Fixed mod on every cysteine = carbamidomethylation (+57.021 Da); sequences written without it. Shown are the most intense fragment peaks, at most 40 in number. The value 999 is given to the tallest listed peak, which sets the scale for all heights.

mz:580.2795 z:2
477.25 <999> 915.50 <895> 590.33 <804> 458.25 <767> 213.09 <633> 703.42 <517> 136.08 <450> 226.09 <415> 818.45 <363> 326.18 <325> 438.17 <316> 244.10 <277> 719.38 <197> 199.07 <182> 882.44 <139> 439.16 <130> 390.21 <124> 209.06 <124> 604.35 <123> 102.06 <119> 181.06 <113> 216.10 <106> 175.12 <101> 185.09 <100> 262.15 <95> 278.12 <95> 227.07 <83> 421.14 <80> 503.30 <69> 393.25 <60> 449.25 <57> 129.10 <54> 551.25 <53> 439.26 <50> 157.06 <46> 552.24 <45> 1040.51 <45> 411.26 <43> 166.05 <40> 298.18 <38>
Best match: GGYYDTSGALR
Conf.: fairly confident
Could also be: n/a
PTMs: none | Monoisotopic mass: 1158.5306 Da | Mass error: +12.0 ppm | Share of listed intensity explained: 13% | Backbone bonds with an ion: 5 of 10 | Protein: Glucose-6-phosphate 1-dehydrogenase (zwf, A0AAW9JP76) | Location: 225-235 | Organism: Carnobacterium maltaromaticum | Measured neutral mass: 1158.544 Da | Order taken from the database: G1-Y3, S7-L10
Labelled peaks:
* 136.08 = imm. Y
* 175.12 = y1+
* 278.12 = b3+
* 503.30 = y5+
* 604.35 = y6+
* 719.38 = y7+
* 882.44 = y8+
Looks chimeric with: ENPDILSQSR (2+, m/z 579.80): b2+ 244.10, y2+ 262.15, y3+ 390.21, y4+ 477.25, y5+ 590.33, y6+ 703.42, y7+ 818.45, y8+ 915.50

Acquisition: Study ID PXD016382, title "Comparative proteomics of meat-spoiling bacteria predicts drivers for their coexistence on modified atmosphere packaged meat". Sample details: material: bacterial cells; medium: meat simulation medium; time: exponential growth phase. The proteins underwent trypsin digestion. The measurements used Q Exactive HF-X as the mass spectrometer and HCD for fragmentation.